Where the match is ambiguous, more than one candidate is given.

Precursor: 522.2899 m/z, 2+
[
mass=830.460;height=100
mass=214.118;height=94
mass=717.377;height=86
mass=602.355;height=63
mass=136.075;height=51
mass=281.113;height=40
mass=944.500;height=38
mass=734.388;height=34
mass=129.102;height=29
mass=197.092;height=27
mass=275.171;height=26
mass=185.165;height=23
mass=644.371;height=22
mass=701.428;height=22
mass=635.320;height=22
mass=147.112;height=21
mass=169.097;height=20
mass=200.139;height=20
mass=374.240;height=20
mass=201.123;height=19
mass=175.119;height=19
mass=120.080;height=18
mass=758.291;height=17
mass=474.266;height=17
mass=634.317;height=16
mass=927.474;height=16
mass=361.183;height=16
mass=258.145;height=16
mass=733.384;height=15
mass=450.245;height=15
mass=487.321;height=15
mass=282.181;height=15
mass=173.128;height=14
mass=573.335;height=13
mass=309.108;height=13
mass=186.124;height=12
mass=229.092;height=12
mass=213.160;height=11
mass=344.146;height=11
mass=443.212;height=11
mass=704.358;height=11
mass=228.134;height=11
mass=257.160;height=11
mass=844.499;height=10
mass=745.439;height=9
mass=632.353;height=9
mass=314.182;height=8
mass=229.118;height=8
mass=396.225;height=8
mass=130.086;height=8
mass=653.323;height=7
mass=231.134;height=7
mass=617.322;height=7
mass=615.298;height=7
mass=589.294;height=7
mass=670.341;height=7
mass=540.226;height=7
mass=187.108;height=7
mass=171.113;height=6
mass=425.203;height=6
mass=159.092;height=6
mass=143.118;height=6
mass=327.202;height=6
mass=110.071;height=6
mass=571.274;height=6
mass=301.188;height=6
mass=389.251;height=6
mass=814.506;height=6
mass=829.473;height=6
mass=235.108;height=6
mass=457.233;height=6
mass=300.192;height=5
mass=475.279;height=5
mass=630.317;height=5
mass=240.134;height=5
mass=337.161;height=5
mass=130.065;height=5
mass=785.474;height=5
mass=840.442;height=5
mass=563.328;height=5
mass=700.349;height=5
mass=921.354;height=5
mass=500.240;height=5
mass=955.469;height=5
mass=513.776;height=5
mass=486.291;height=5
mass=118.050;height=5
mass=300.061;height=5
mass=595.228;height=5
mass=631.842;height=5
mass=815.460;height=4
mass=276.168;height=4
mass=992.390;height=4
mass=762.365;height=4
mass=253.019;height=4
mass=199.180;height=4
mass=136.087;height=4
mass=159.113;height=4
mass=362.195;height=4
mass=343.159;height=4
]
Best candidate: VNIDDLVQK
Certainty: 99%
Error: -0.6 ppm; Bonds covered: 8 of 8; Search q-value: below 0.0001; Observed mass: 1042.565 Da; Residues the ladder does not order: none
Fragment ions: 830.460 = y7 | 214.118 = b2 | 717.377 = y6 | 602.355 = y5 | 944.500 = y8 | 129.102 = y1-18 | 197.092 = b2-17 | 275.171 = y2 | 185.165 = int LV-28 | 147.112 = y1 | 200.139 = int NI-28 | 374.240 = y3 | 201.123 = int ID-28 | 927.474 = y8-17 | 258.145 = y2-17 | 487.321 = y4 | 186.124 = a2 | 213.160 = int LV | 344.146 = int IDD | 443.212 = int DDLV | 228.134 = int NI | 257.160 = y2-18 | 229.118 = int ID | 130.086 = y1-17 | 670.341 = b6 | 540.226 = b5-17 | 425.203 = b4-17 | 327.202 = b3 | 700.349 = y6-17 | 513.776 = precursor-17^2+ | 343.159 = int NID

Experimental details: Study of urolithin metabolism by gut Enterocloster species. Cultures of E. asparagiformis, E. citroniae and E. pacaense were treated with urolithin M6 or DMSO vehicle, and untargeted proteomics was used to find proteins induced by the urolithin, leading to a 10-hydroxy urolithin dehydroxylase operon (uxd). The sample: material: cell lysate; treatment: vehicle (DMSO); time: 4 h. enzyme=trypsin. Spectra from Orbitrap Fusion.